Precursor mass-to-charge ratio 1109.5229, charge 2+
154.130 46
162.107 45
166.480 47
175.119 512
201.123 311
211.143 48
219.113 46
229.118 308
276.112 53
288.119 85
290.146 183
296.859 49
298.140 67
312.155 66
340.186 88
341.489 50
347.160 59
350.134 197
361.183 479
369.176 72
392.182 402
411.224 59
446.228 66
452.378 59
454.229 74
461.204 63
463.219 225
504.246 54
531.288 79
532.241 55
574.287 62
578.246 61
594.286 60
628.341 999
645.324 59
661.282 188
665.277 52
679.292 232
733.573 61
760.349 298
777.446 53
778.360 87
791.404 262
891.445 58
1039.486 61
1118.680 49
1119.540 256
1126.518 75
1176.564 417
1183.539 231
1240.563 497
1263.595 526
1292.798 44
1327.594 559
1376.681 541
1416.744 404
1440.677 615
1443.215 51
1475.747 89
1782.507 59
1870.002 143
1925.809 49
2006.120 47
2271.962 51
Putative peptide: DLYAN[Deamidated]TVLSGGSTM[Oxidation]YPGIADR, probability 99%
Chemical formula: C95H148N24O35S | Monoisotopic mass: 2217.0260 Da | Neutral mass: 2217.031 Da
Marked peaks: 628.34 y6 | 1440.68 y14 | 1327.59 y13 | 1376.68 y14-CH4SO | 1263.60 y13-CH4SO | 175.12 y1 | 1240.56 y12 | 361.18 y3 | 1176.56 y12-CH4SO | 392.18 b3 | 201.12 a2 | 229.12 b2 | 760.35 b7-H2O | 791.40 y7 | 1119.54 y11-CH4SO | 679.29 b6 | 1183.54 y11 | 463.22 b4 | 350.13 int YAN[Deamidated] | 661.28 b6-H2O | 290.15 y2 | 1475.75 y15-CH4SO | 778.36 b7 | 288.12 int AN[Deamidated]T | 531.29 y5 | 1126.52 y10 | 454.23 int PGIAD | 1039.49 y9 | 578.25 b5 | 891.45 b8

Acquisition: The digesting enzyme was trypsin. The mass spectrometer used for acquisition was Q Exactive.